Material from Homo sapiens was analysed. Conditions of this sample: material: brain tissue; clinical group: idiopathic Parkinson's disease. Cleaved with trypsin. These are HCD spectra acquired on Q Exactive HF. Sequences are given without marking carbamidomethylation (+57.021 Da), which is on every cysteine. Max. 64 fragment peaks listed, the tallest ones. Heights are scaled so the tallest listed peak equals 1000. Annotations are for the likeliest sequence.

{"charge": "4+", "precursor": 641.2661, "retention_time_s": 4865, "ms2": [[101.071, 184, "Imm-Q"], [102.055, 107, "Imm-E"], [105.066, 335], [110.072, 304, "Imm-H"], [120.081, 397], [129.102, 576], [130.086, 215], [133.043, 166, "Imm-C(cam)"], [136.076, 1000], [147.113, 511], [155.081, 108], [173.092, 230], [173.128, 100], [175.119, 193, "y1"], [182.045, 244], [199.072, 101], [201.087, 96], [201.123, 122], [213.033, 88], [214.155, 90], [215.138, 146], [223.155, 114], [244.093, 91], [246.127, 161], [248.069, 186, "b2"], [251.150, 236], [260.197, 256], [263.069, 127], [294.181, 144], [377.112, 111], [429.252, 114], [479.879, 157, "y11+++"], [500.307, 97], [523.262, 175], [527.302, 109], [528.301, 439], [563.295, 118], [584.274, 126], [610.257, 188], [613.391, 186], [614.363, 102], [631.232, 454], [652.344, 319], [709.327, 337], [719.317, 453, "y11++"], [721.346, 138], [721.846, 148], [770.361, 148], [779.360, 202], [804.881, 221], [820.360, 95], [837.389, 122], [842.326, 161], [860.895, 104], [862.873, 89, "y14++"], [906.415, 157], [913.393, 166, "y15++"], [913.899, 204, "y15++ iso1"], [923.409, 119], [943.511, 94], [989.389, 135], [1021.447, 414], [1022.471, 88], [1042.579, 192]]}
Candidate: SCSECLTATDPHCGWCHSLQR
Confidence in the match: 0.90
Chemical formula: C102H156N34O36S4 | Share of listed intensity explained: 17% | Backbone bonds with an ion: 5 of 20 | Observed mass: 2561.035 Da | Order taken from the database: S1-C2, S3-L6, A8-D10, P11-Q20